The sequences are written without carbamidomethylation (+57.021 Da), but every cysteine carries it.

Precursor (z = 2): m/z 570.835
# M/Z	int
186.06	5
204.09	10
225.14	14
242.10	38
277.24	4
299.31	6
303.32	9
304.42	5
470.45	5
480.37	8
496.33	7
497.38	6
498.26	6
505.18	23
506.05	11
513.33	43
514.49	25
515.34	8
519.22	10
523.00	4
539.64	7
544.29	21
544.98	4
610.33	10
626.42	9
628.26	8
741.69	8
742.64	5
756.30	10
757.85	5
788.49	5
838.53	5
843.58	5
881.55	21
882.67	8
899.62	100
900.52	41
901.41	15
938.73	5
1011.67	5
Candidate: LQGTDIPLVGK
Confidence in the match: 99%
Close rivals: none found
Modified residues: none
Elemental formula: C51H89N13O16
Protein match: Zinc finger C2HC-type containing 1B (ZC2HC1B, A0A8D1DCC3)
Location: 55-65
Precursor neutral mass: 1139.655 Da
Residues the ladder does not order: L1-Q2, T4-D5, P7-L8, G10-K11
Annotation: y2-H2O = 186.06, y2 = 204.09, b2-NH3 = 225.14, b2 = 242.10, b3 = 299.31, y3 = 303.32, y5-NH3 = 496.33, y5 = 513.33, b6-H2O = 610.33, y6 = 626.42, b6 = 628.26, b8 = 838.53, y9-H2O = 881.55, y9-H2O iso1 = 882.67, y9 = 899.62, y9 iso1 = 900.52

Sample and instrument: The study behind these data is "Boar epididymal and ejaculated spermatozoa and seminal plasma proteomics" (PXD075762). Material from Sus scrofa domesticus was analysed. Experimental condition: strain: Pietrain; material: epididymal spermatozoa; health: mature fertile; fraction: gel band 16; extract: SDS extraction, SDS-PAGE in-gel tryptic digest. The sample was digested using trypsin. The spectra come from LTQ Orbitrap Velos, and fragmentation was by CID. MS2 resolution: low (0.5 m/z tolerance).